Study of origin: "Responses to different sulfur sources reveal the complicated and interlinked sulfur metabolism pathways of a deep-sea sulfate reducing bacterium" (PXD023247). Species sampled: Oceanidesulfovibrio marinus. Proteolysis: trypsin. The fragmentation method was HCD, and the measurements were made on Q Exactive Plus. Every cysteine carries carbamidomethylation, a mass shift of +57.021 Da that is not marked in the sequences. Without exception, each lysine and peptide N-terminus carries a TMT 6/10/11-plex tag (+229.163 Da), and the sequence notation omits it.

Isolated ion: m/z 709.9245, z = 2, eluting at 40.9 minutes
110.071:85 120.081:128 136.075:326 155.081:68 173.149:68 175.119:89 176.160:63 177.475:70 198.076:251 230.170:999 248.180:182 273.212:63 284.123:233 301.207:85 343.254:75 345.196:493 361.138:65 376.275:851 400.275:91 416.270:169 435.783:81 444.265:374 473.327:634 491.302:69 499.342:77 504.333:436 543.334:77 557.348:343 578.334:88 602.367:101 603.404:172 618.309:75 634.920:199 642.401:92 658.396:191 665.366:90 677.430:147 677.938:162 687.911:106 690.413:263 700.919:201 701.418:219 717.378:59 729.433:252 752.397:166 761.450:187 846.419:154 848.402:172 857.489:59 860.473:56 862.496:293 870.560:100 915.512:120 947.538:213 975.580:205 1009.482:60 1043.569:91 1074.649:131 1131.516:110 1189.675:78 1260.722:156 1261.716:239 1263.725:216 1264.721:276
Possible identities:
- DVLTAWQK (confident)
Modified residues: only the fixed ones
Chemical formula: C60[13C]8H109N13[15N]2O17
Mass error: +0.7 ppm
Share of listed intensity explained: 48%
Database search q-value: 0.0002
Source protein: CRISPR-associated endonuclease Cas1 (cas1c, A0ABX6NJ86)
Position in protein: 290-297
Order taken from the database: none
Ions assigned:
110.071 85 ?
120.081 128 ?
136.075 326 ?
155.081 68 ?
173.149 68 ?
175.119 89 ?
176.160 63 ?
177.475 70 ?
198.076 251 ?
230.170 999 cleaved tag
248.180 182 ?
273.212 63 ?
284.123 233 ?
301.207 85 ?
343.254 75 ?
345.196 493 b1
361.138 65 ?
376.275 851 y1
400.275 91 ?
416.270 169 a2
435.783 81 ?
444.265 374 b2
473.327 634 ?
491.302 69 ?
499.342 77 ?
504.333 436 y2
543.334 77 ?
557.348 343 b3
578.334 88 ?
602.367 101 ?
603.404 172 ?
618.309 75 ?
634.920 199 ?
642.401 92 ?
658.396 191 b4
665.366 90 ?
677.430 147 ?
677.938 162 ?
687.911 106 ?
690.413 263 y3
700.919 201 p-H2O^2
701.418 219 p-H2O^2 isotope
717.378 59 ?
729.433 252 b5
752.397 166 ?
761.450 187 y4
846.419 154 ?
848.402 172 ?
857.489 59 ?
860.473 56 ?
862.496 293 y5
870.560 100 ?
915.512 120 b6
947.538 213 ?
975.580 205 y6
1009.482 60 ?
1043.569 91 b7
1074.649 131 y7
1131.516 110 ?
1189.675 78 ?
1260.722 156 ?
1261.716 239 ?
1263.725 216 ?
1264.721 276 ?